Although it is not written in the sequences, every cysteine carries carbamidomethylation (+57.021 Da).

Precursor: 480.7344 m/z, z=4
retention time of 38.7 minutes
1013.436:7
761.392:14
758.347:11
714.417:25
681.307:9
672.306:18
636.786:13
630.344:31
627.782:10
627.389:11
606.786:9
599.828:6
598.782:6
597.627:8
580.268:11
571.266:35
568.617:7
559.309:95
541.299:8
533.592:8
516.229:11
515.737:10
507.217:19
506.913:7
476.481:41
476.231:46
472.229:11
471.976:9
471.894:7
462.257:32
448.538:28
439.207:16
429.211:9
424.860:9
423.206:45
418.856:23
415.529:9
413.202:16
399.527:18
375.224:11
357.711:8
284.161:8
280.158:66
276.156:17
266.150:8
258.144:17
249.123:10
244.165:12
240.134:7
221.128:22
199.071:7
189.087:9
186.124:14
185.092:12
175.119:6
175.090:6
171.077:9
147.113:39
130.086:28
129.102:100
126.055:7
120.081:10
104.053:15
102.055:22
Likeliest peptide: ESGKADRDGDKMAPSVEK
Estimated confidence: 99%
PTMs: none
Chemical formula: C77H130N24O31S
Calculated mass: 1918.9055 Da
Mass error: +1.6 ppm
Source protein: Cytoplasmic dynein 1 heavy chain 1 (DYNC1H1, Q14204)
Residues: 167-184
Organism: Homo sapiens
Ions assigned:
mz,ion
102.055,a1
104.053,imm(M)
129.102,y1-H2O
130.086,y1-NH3
147.113,y1
185.092,int(PS)
186.124,int(GK)
189.087,a2
199.071,b2-H2O
258.144,y2-H2O
266.150,int(PSV-H2O)
276.156,y2
280.158,y5²⁺
284.161,int(PSV)
375.224,y3
413.202,int(PSVE)
462.257,y4
476.231,parent-H2O⁴⁺
476.481,parent-NH3⁴⁺
506.913,y14³⁺
507.217,b10-H2O²⁺
516.229,b10²⁺
541.299,y5-H2O
559.309,y5
568.617,y16³⁺
571.266,b11-H2O²⁺
580.268,b11²⁺
597.627,y17³⁺
630.344,y6
636.786,b12-H2O²⁺
672.306,b13-H2O²⁺
681.307,b13²⁺
761.392,y7
1013.436,b10-H2O

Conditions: The sample was taken from Homo sapiens. Sample details: strain: HCC1143; material: cells; extract: HLA class I bound peptides (immunoprecipitation); method: Q Exactive. Dissociation method: HCD.